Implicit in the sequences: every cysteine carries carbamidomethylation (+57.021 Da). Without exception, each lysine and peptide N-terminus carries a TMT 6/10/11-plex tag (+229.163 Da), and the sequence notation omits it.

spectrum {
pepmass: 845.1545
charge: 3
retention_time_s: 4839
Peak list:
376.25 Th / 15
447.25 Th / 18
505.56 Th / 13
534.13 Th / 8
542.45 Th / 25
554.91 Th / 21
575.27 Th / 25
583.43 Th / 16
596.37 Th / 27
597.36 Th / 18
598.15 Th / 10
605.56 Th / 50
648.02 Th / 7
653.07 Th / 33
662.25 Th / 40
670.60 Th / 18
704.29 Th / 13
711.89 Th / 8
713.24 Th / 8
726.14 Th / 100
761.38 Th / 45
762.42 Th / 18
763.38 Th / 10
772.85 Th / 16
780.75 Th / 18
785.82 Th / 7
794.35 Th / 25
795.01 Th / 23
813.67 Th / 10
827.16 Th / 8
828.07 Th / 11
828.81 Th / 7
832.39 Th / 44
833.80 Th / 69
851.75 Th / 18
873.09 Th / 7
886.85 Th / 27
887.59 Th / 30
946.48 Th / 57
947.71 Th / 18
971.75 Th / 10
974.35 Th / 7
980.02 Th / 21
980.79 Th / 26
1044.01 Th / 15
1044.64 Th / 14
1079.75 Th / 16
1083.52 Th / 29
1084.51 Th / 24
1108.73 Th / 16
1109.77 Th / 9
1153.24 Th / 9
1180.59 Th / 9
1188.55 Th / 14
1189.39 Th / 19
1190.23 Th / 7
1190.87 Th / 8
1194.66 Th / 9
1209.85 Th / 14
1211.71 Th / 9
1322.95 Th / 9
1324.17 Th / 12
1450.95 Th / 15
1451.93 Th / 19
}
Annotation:
mz,ion
376.25,y1
447.25,y2
505.56,b5^2+
542.45,y8^2+
554.91,b6^2+
575.27,y3
605.56,b7^2+
653.07,b8-18^2+
662.25,b8^2+
704.29,y4
713.24,y11^2+
726.14,b9^2+
761.38,y5
762.42,y5 isotope
794.35,b10^2+
832.39,y6
851.75,b11^2+
886.85,b12^2+
946.48,y7
974.35,y16^2+
980.02,b14^2+
1044.01,b15^2+
1079.75,b16^2+
1083.52,y8
1084.51,y8 isotope
1108.73,b6
1109.77,b6 isotope
1211.71,y9
1450.95,b9
Putative peptide: KFGFAVTIQHNAGEQAK
Confidence: near certain, 99%
Calculated mass: 2532.4421 Da; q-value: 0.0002; Organism: Paratrimastix pyriformis; Order not fixed by the main ion series: F2-A5

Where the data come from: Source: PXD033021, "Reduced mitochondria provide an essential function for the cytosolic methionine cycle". Sample species: Paratrimastix pyriformis. Sample conditions: material: cells; tmt channels: differential centrifugation subcellular fractions (LOPIT). Proteolytic enzyme: trypsin. Note that the data were acquired on Orbitrap Fusion with CID fragmentation. Fragment m/z values are accurate only to about 0.5.